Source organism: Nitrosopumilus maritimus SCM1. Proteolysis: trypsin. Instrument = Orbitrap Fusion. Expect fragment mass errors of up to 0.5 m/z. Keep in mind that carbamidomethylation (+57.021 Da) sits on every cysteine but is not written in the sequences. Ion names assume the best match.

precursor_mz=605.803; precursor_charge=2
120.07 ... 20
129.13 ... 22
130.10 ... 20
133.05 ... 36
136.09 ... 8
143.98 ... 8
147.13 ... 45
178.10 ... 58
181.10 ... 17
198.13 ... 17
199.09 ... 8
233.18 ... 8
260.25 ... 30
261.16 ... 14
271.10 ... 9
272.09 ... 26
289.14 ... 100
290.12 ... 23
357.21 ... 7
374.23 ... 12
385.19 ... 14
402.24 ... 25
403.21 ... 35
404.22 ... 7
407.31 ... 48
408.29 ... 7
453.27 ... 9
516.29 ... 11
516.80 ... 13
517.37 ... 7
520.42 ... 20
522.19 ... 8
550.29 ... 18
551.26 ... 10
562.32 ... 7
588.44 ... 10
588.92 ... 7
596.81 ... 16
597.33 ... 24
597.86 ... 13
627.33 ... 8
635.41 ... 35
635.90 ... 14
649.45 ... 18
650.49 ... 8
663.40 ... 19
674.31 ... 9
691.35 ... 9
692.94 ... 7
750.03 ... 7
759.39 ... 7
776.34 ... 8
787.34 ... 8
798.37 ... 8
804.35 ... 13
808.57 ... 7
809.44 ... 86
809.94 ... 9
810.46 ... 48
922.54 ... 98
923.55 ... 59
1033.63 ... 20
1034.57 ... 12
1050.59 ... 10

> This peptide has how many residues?
Number of residues: 9.

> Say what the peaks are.
120.07 -> Imm-F; 129.13 -> y1-H2O; 133.05 -> a1; 147.13 -> y1; 260.25 -> y2; 271.10 -> b2-H2O; 272.09 -> b2-NH3; 289.14 -> b2; 374.23 -> a3; 385.19 -> b3-NH3; 402.24 -> b3; 407.31 -> y3; 408.29 -> y3 isotope; 520.42 -> y4; 562.32 -> b4; 596.81 -> prec-H2O++; 649.45 -> y5; 650.49 -> y5 isotope; 674.31 -> b5-NH3; 691.35 -> b5; 776.34 -> a6; 787.34 -> b6-NH3; 804.35 -> b6; 809.44 -> y6; 922.54 -> y7; 923.55 -> y7 isotope; 1033.63 -> y8-NH3; 1034.57 -> y8-NH3 isotope; 1050.59 -> y8

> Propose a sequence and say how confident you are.
#1 CQICEIFIK [0.99]

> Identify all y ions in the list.
y1, y2, y3, y4, y5, y6, y7 and y8.

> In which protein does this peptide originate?
Uncharacterized protein (Nmar_1599, A9A617), residues 28 to 36.